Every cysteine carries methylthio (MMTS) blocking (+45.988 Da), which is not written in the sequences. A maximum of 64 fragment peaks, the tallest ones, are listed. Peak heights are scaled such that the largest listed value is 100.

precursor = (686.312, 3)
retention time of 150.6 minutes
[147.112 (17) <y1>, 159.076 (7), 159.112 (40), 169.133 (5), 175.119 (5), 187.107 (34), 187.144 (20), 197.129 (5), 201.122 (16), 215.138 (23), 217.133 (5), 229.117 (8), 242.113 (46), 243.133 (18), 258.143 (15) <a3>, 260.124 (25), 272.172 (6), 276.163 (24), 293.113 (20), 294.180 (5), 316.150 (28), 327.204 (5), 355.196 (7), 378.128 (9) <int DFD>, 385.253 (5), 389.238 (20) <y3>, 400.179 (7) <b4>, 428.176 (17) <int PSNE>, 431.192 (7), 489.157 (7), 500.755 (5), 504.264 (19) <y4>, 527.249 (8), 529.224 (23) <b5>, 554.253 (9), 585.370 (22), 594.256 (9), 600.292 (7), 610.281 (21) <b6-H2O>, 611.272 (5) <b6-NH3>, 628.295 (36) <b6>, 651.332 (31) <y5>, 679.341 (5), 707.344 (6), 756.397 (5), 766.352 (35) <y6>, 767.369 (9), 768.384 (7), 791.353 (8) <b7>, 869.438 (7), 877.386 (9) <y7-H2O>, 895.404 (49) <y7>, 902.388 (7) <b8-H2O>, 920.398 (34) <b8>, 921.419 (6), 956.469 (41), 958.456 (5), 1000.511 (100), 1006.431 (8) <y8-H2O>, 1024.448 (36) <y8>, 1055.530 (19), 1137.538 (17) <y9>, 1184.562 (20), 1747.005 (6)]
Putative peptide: TPSNEVYELEEDFDLEK - high
Modified residues: none
Matched intensity: 39%
Backbone bonds with an ion: 12 of 16
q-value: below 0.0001
From protein: [PSI+] induction protein 2 (PIN2, Q12057)
Position in protein: 141-157
Organism: Saccharomyces cerevisiae
Precursor neutral mass: 2055.914 Da
Residues whose order the peaks leave open: T1-N4, L15-E16

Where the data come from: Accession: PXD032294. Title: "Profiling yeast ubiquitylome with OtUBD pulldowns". Organism: Saccharomyces cerevisiae. Sample details: material: whole cell lysate, affinity pulldown eluate; medium: YPD; time: mid-exponential phase. Digest: trypsin. MS used: Q Exactive.